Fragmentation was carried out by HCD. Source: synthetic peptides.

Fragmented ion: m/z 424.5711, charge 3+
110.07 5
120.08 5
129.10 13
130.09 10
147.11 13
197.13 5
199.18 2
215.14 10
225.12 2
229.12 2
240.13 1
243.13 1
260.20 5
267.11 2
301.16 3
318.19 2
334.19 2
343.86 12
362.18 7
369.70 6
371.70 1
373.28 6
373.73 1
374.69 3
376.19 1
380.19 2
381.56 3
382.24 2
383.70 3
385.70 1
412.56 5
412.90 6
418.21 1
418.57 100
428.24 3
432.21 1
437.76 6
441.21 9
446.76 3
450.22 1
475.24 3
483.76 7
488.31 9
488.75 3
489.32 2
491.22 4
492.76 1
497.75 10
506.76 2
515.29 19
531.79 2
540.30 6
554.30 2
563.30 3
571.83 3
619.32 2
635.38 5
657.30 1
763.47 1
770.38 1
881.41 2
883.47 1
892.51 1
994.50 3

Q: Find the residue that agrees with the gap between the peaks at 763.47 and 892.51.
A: The interval measures 129.04 and matches glutamate (E), residue mass 129.04.

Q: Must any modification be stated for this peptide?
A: None.

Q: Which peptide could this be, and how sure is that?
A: ELHEKFDLLK
How sure: almost certain
Close rivals: none close

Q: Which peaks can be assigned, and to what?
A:
- 110.07: imm(H)
- 120.08: imm(F)
- 129.10: y1-H2O
- 130.09: y1-NH3
- 147.11: y1
- 215.14: a2
- 225.12: b2-H2O
- 229.12: internal DL
- 243.13: b2
- 260.20: y2
- 267.11: internal HE
- 318.19: y5²⁺
- 343.86: y8³⁺
- 362.18: b3-H2O
- 373.28: y3
- 373.73: y6-NH3²⁺
- 376.19: internal FDL
- 380.19: b3
- 381.56: y9³⁺
- 382.24: y6²⁺
- 383.70: b6-H2O²⁺
- 418.57: p-H2O³⁺
- 437.76: y7-H2O²⁺
- 441.21: b7-H2O²⁺
- 446.76: y7²⁺
- 450.22: b7²⁺
- 488.31: y4
- 491.22: b4-H2O
- 497.75: b8-H2O²⁺
- 506.76: b8²⁺
- 515.29: y8²⁺
- 554.30: b9-H2O²⁺
- 563.30: b9²⁺
- 571.83: y9²⁺
- 619.32: b5-H2O
- 635.38: y5
- 763.47: y6
- 881.41: b7-H2O
- 892.51: y7
- 994.50: b8-H2O